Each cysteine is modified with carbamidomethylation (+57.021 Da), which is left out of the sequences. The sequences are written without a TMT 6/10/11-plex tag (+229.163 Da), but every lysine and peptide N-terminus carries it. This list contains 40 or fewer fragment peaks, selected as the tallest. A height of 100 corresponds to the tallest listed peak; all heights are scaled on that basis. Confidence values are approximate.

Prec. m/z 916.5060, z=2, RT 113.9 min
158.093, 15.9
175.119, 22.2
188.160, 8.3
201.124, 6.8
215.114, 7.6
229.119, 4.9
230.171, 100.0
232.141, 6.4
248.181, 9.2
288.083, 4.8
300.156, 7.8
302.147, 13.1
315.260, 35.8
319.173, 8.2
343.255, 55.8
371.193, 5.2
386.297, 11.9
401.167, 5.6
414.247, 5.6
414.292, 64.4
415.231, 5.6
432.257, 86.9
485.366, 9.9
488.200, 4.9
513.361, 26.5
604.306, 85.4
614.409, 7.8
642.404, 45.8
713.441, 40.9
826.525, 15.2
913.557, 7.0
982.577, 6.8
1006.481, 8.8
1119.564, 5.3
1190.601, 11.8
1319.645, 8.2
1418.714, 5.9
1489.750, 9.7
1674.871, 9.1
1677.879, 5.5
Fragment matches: 158.093 = y1-NH3 | 175.119 = y1 | 201.124 = internal-LS | 215.114 = y2-NH3 | 229.119 = internal-VE | 230.171 = tag ion | 232.141 = y2 | 288.083 = internal-DGD | 300.156 = internal-AVE | 302.147 = y3-NH3 | 315.260 = a1 | 319.173 = y3 | 343.255 = b1 | 371.193 = internal-AVEA | 386.297 = a2 | 401.167 = internal-LDGD | 414.247 = y4-H2O | 414.292 = b2 | 415.231 = y4-NH3 | 432.257 = y4 | 485.366 = a3 | 513.361 = b3 | 604.306 = y6 | 614.409 = a4 | 642.404 = b4 | 713.441 = b5 | 826.525 = b6 | 913.557 = b7 | 982.577 = b8-H2O | 1006.481 = y10 | 1119.564 = y11 | 1190.601 = y12 | 1319.645 = y13 | 1418.714 = y14 | 1489.750 = y15
Proposed sequence: LAVEALSSLDGDLSGR (99%)
Error: +4.6 ppm
Explained intensity: 95%
Bonds covered: 12 of 15
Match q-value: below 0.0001
Protein's organism: Mus musculus
Measured neutral mass: 1830.997 Da
Residues the ladder does not order: S8-D10, G11-D12

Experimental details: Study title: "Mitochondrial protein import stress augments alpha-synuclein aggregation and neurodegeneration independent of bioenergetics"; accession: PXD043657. The sample was prepared from Mus musculus. Sample conditions: material: spinal cord, Triton X-100 insoluble fraction; extract: 0.5% Triton X-100 insoluble fraction. The protease here was trypsin. For these measurements the instrument was Orbitrap Fusion Lumos.